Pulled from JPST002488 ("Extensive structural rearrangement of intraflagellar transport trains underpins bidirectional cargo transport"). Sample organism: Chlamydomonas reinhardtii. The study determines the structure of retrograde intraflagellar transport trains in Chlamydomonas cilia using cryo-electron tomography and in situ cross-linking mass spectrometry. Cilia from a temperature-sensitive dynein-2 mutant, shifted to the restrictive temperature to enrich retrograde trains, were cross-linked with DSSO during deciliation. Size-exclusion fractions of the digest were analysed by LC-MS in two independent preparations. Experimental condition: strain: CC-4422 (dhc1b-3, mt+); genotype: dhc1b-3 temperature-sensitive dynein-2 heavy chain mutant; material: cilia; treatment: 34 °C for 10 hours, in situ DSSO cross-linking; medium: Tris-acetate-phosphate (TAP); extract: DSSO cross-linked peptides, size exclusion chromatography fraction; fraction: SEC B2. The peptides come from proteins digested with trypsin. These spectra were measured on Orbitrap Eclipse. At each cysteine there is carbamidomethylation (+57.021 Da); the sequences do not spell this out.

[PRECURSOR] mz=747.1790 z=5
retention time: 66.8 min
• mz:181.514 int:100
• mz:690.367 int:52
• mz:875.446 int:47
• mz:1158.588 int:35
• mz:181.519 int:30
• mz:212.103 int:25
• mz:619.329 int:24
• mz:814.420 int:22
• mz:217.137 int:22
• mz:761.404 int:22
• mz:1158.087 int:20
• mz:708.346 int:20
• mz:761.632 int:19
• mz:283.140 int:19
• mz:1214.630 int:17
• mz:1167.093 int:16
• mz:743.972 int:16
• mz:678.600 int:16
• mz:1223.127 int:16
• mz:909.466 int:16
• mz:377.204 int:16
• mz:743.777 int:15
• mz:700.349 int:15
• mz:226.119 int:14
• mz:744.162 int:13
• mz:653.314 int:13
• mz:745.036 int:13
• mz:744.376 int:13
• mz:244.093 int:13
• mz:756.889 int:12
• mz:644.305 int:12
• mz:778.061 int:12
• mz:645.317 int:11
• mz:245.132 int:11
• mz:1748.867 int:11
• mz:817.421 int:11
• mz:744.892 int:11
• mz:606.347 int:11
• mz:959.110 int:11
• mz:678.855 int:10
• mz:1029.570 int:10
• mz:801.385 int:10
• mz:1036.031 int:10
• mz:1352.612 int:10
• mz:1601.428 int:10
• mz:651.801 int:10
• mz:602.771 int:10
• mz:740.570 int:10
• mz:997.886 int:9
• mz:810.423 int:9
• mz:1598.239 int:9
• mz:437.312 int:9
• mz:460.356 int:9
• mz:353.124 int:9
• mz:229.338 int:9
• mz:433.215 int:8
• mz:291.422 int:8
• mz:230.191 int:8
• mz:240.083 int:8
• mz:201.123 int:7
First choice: MLNEDELRDAVLLVFANKQDLPNAM[Oxidation]NAAEITEK
Match probability: 90%
Modifications: oxidation on M25
Calculated monoisotopic mass: 3730.8546 Da
Mass error: +1.1 ppm
Bond coverage: 10 of 32
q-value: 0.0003
Protein match: ADP-ribosylation factor (CHLRE_02g142687v5, A8IL29)
Taxon: Chlamydomonas reinhardtii
Order taken from the database: M1-L2, N3-L12, V14-D20, P22-M25, E29-I30, T31-K33
Matched peaks:
a2: 217.14
b2: 245.13
internal PNA: 283.14
y3: 377.20
y5: 619.33
y6: 690.37
b12^2: 700.35
prec-NH3^5: 743.78
prec-NH3^5 13C: 743.97
y7-NH3: 744.38
b13^2: 756.89
y7: 761.40
y8: 875.45
b20^2: 1158.09
y21-NH3^2: 1158.59
y21^2: 1167.09
b21^2: 1214.63